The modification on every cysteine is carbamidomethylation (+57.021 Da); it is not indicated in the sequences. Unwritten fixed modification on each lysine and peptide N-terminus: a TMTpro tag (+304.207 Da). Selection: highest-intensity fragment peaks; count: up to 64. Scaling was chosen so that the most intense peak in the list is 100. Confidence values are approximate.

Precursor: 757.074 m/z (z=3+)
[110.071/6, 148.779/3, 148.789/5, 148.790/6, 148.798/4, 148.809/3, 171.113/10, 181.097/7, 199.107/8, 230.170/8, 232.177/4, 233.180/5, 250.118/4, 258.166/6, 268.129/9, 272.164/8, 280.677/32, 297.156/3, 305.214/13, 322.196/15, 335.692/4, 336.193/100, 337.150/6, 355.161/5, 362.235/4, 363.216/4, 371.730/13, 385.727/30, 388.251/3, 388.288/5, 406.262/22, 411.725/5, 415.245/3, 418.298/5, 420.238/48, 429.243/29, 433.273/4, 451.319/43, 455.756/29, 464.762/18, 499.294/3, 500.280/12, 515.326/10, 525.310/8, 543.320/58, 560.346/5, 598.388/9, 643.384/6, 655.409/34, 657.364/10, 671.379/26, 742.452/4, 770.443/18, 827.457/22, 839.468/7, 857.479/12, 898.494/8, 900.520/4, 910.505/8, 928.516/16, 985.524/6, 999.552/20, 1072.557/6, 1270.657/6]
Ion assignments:
| m/z | ion |
|---|---|
| 451.32 | y1 |
| 598.39 | y2 |
| 655.41 | y3 |
| 827.46 | y5 |
| 898.49 | y6 |
| 985.52 | y7 |
| 1072.56 | y8 |
| 1270.66 | y10 |
| 406.26 | b1 |
| 543.32 | b2 |
| 272.16 | b2²⁺ |
| 671.38 | b3 |
| 336.19 | b3²⁺ |
| 770.44 | b4 |
| 385.73 | b4²⁺ |
| 857.48 | b5 |
| 429.24 | b5²⁺ |
| 928.52 | b6 |
| 464.76 | b6²⁺ |
| 999.55 | b7 |
| 500.28 | b7²⁺ |
| 525.31 | b2-H2O |
| 839.47 | b5-H2O |
| 420.24 | b5-H2O²⁺ |
| 910.51 | b6-H2O |
| 455.76 | b6-H2O²⁺ |
| 515.33 | a2 |
| 643.38 | a3 |
| 742.45 | a4 |
| 900.52 | a6 |
| 171.11 | int. PT-CO |
| 181.10 | int. PT-H2O |
| 199.11 | int. PT |
| 110.07 | imm. H |
| 305.21 | tag ion |
Proposed peptide: THQVSAAPTSSAGDGFK
Certainty: 99%
Other contenders: none found
Mods: only the fixed ones
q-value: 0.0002
From protein: Sterol carrier protein 2 (Scp2, P32020)
Measured neutral mass: 2268.200 Da
Residues whose order the peaks leave open: P8-T9, G13-D14

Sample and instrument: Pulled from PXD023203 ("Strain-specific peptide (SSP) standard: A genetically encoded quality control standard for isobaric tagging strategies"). The sample analysed here came from Mus musculus. Conditions of this sample: material: liver; mixed channels: liver from 8 mouse strains (129S1/SvImJ, A/J, C57BL/6J, CAST/EiJ, NOD/ShiLtJ, NZO/HlLtJ, PWK/PhJ, WSB/EiJ). The protein sample was treated with trypsin for digestion. The measurements used Orbitrap Eclipse as the mass spectrometer and HCD for fragmentation.